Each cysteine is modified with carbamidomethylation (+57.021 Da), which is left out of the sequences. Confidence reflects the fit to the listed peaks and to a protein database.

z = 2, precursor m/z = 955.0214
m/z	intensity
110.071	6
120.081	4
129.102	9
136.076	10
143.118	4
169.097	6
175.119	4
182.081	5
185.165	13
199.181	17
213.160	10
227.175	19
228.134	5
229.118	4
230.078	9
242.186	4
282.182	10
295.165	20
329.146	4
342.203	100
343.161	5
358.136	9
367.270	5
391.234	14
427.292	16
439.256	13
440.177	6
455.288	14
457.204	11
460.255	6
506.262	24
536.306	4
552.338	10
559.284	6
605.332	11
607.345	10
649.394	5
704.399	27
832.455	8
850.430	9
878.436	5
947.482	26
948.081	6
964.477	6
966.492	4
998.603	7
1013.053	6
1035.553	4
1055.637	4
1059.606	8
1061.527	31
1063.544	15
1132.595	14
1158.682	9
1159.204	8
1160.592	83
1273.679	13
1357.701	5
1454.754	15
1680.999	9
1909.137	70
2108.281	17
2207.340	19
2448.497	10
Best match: LIDLPPPVDVVGADNVLY (almost certain)
PTMs: none | Elemental formula: C89H141N19O27 | Precursor mass error: +2.0 ppm | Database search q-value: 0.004 | Observed mass: 1908.028 Da
Ion assignments: 342.20 (b3), 506.26 (PPPVD internal), 295.17 (y2), 227.18 (b2), 199.18 (a2), 427.29 (a4), 1454.75 (y14), 455.29 (b4), 391.23 (PPPV internal), 439.26 (IDLP internal), 605.33 (PPPVDV internal), 136.08 (imm(Y)), 552.34 (b5), 607.35 (PPVDVV internal), 358.14 (GADN internal), 1158.68 (b11), 850.43 (y8), 1059.61 (b10), 228.13 (VGA internal), 1357.70 (y13), 649.39 (b6), 343.16 (VGAD internal), 182.08 (y1), 329.15 (DNV internal)

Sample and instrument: The sample originates from Apis mellifera. Conditions of this sample: material: crude venom. Enzymatic digestion was performed using trypsin. The mass spectrometer was Q Exactive HF-X.